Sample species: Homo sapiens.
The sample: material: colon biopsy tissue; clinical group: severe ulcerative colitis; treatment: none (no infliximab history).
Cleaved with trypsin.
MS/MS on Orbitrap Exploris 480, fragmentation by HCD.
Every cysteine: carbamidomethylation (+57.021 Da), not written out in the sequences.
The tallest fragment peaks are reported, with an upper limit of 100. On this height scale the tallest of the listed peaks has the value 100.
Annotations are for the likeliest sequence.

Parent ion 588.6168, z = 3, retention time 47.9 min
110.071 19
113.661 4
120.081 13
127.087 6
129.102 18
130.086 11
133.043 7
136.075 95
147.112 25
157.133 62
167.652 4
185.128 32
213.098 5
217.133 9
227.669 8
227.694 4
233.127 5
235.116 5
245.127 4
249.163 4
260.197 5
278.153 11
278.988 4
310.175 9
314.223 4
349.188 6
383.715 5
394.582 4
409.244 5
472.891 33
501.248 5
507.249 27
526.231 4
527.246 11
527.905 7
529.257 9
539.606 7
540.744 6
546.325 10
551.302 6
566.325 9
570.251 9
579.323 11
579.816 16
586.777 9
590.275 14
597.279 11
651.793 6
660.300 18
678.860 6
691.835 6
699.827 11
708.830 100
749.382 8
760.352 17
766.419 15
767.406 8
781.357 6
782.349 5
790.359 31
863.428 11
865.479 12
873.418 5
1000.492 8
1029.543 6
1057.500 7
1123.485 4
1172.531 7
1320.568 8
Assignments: 147.11 -> y1, 278.15 -> y2, 349.19 -> y3, 749.38 -> y7, 863.43 -> y8, 1000.49 -> y9, 1057.50 -> y10, 529.26 -> y10^2, 1172.53 -> y11, 586.78 -> y11^2, 660.30 -> y12^2, 708.83 -> y13^2, 472.89 -> y13^3, 790.36 -> y14^2, 527.25 -> y14^3, 185.13 -> b2, 651.79 -> b12^2, 129.10 -> y1-18, 130.09 -> y1-17, 781.36 -> y14-18^2, 699.83 -> b13-17^2, 157.13 -> a2, 217.13 -> int(PF-28), 245.13 -> int(PF), 110.07 -> imm(H), 120.08 -> imm(F), 136.08 -> imm(Y)
Hits:
1) AIYPFDGHNEGTLAMK: very high
PTMs: none
Calculated monoisotopic mass: 1762.8349 Da
Error: -3.6 ppm
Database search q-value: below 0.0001
Protein's organism: Homo sapiens
Observed mass: 1762.829 Da
Residues the ladder does not order: A1-I2, E10-T12